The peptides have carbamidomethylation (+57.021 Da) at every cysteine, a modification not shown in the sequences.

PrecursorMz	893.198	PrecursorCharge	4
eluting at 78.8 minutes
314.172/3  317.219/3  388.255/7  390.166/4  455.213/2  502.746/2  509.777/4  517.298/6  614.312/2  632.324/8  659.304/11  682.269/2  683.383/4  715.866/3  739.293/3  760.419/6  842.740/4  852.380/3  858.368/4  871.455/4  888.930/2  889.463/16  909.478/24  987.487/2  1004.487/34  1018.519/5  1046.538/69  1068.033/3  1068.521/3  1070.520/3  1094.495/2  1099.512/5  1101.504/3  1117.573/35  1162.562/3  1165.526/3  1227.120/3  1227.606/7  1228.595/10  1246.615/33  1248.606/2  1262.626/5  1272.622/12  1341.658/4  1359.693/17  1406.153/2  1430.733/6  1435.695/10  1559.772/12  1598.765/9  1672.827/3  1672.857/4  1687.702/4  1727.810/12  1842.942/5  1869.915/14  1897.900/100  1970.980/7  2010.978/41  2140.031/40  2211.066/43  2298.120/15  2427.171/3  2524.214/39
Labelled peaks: {"y_3": 317.219, "y_4": 388.255, "y_5": 517.298, "y_6": 632.324, "y_7": 760.419, "y_8": 889.463, "y_9": 1004.487, "y_9²⁺": 502.746, "y_10": 1117.573, "y_11": 1246.615, "y_12": 1359.693, "y_13": 1430.733, "y_13²⁺": 715.866, "y_14": 1559.772, "y_15": 1672.857, "y_17": 1842.942, "y_19²⁺": 1068.033, "y_20": 2298.120, "y_21": 2427.171, "y_22": 2524.214, "y_22²⁺": 1262.626, "b_6": 683.383, "b_8": 909.478, "b_9": 1046.538, "b_11": 1272.622, "b_12": 1435.695, "b_13": 1598.765, "b_14": 1727.810, "b_16": 1897.900, "b_17": 2010.978, "b_18": 2140.031, "b_18²⁺": 1070.520, "b_19": 2211.066, "b_20²⁺": 1162.562, "b_21²⁺": 1227.120, "y_6-H2O": 614.312, "y_8-H2O": 871.455, "y_11-H2O": 1228.595, "a_16": 1869.915, "p-NH3⁴⁺": 888.930, "internal IEA": 314.172, "internal PEY": 390.166, "internal PEYYE": 682.269, "internal PEYYEG": 739.293}
Best match: ALLDRNPEHPEYYEGLIEALEIDEKDEAGLK, 99%
Formula: C158H245N39O55; Calculated monoisotopic mass: 3568.7573 Da; Bond coverage: 21 of 30; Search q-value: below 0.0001; Source protein: NMDA receptor-regulated protein 1 (SMACR_03026, A0A8S8ZTY5); Position in protein: 246-276; Organism: Sordaria macrospora; Order not fixed by the main ion series: A1-N6, P7-E8, G15-L16, G29-K31

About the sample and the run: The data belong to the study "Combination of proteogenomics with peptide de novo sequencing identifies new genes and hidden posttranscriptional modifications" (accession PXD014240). Organism(s): Sordaria macrospora. Sample conditions: strain: R19027 (wild type); genotype: wild type; genome: PRJNA391581; material: mycelium; time: 7 days; medium: BMM liquid medium; method: trypsin digestion, pH 8. For digestion, trypsin was used.